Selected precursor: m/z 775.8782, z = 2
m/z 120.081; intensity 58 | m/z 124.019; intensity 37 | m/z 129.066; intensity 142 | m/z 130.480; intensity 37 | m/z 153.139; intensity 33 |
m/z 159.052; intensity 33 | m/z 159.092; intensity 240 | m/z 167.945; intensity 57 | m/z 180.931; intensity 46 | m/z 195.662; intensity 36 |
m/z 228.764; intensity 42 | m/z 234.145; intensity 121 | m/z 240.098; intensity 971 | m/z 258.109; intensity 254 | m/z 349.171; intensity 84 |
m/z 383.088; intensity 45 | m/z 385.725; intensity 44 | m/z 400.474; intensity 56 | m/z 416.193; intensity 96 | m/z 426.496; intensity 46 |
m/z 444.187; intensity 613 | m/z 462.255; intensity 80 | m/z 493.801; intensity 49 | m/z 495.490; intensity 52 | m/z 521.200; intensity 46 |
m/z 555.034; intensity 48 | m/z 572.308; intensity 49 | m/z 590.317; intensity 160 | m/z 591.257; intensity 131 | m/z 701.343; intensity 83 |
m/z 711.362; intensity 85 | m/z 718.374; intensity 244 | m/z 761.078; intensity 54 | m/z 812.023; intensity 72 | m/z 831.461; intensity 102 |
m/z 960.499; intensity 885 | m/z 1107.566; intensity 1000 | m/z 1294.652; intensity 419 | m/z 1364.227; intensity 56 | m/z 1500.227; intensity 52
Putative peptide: [+42.0106]-SQWFELQQLDSK
Confidence in the match: 99%
Formula: C70H103N17O23
Calculated monoisotopic mass: 1549.7413 Da
Intensity explained: 78%
Cleavages seen: 10 of 11
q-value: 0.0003
Protein's organism: Mus musculus
Observed mass: 1549.742 Da
Residues the ladder does not order: S11-K12
Assigned peaks: 1107.566: y9, 240.098: b2-H2O, 960.499: y8, 444.187: b3, 258.109: b2, 718.374: y6, 159.092: Imm-W, 590.317: y5, 591.257: b4, 234.145: y2, 831.461: y7, 416.193: a3, 711.362: y11 2+, 349.171: y3, 701.343: y6-NH3, 462.255: y4, 120.081: Imm-F, 572.308: y5-H2O

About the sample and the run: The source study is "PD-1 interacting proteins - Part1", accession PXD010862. This one is from Mus musculus. Cleavage enzyme: trypsin. Run on Orbitrap Fusion Lumos. These are deconvoluted peaks, so an ion of higher charge, the precursor included, can appear at its 1+ m/z.